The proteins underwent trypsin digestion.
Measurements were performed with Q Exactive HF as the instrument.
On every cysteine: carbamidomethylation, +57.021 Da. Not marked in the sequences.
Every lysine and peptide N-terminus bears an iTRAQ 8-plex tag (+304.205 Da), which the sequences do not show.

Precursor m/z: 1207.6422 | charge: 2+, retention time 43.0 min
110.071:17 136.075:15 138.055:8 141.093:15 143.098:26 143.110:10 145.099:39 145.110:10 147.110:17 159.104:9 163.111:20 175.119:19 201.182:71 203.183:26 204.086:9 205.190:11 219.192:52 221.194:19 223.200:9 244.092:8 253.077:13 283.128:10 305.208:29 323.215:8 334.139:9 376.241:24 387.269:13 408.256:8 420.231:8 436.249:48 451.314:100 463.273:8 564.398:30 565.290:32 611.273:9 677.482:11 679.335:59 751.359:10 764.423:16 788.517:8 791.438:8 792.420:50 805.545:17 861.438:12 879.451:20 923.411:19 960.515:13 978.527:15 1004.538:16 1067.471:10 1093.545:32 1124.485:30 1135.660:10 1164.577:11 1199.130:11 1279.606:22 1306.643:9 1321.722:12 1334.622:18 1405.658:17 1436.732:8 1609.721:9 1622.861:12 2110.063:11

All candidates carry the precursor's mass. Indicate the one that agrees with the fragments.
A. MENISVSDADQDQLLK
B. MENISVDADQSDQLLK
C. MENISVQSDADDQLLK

Answer: B, MENISVDADQSDQLLK. Matched b and y ions per candidate: 13 for A, 18 for B and 13 for C.

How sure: 0.99
Peaks accounted for: 244.092 -> internal EN, 408.256 -> a1, 436.249 -> b1, 451.314 -> y1, 564.398 -> y2, 565.290 -> b2, 677.482 -> y3, 679.335 -> b3, 764.423 -> a4, 788.517 -> y4-17, 792.420 -> b4, 805.545 -> y4, 861.438 -> b5-18, 879.451 -> b5, 960.515 -> b6-18, 978.527 -> b6, 1093.545 -> b7, 1135.660 -> y7, 1164.577 -> b8, 1199.130 -> precursor-17^2, 1279.606 -> b9, 1321.722 -> y9, 1436.732 -> y10, 1609.721 -> b12, 1622.861 -> y12